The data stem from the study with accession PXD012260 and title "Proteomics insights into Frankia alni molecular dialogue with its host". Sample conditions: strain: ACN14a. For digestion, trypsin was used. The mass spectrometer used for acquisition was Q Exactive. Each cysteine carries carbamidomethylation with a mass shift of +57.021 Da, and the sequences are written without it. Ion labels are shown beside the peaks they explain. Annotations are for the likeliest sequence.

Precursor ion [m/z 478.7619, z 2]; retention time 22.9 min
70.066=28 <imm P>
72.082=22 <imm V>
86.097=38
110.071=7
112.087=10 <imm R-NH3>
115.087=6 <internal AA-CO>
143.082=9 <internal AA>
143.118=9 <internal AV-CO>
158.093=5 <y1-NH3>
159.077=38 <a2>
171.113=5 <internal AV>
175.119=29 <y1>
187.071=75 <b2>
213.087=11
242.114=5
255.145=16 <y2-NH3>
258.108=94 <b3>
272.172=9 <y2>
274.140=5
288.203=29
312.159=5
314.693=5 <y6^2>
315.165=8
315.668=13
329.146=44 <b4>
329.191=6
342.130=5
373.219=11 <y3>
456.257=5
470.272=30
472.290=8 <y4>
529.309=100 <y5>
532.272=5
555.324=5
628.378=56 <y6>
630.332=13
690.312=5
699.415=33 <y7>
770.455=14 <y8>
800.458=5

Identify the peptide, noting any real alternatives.
DAAAVGVTPR
How sure: 0.99

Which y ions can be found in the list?
y1, y2, y3, y4, y5, y6, y7 and y8.

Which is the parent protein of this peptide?
Methionine aminopeptidase (map, Q0RJD0), residues 28 to 37.

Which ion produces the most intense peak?
The peak at m/z 529.309 belongs to y5, i.e. the last 5 residues (GVTPR), charge 1+.

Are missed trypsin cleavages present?
None present.